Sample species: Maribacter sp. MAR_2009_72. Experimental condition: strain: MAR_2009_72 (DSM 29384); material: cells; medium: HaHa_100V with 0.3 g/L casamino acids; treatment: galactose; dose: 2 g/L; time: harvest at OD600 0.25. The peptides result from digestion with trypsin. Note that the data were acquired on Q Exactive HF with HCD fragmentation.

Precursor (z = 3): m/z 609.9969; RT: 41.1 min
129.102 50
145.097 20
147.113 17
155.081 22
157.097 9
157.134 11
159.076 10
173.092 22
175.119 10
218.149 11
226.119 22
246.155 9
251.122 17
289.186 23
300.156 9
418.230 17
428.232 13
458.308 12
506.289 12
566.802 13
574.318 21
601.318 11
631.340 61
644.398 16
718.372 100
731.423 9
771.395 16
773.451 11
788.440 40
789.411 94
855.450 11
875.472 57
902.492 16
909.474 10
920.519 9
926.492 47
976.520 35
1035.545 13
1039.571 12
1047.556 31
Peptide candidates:
1) LKQQVE(+14.02)DALASGGVEAAK (0.70)
2) LKQQVED(+14.02)ALASGGVEAAK (0.15)
The site of the modification is ambiguous.
Neutral mass: 1826.969 Da
Fragment matches for the leading candidate: 129.102 y(1)-H2O, 145.097 y(3) 2+, 147.113 y(1), 157.097 internal GV, 159.076 internal AS, 218.149 y(2), 289.186 y(3), 300.156 internal DAL, 418.230 y(4), 428.232 b(7) 2+, 574.318 y(6), 631.340 y(7), 718.372 y(8), 771.395 y(9)-H2O, 789.411 y(9), 855.450 b(7), 902.492 y(10), 909.474 b(8)-NH3, 926.492 b(8), 1039.571 b(9)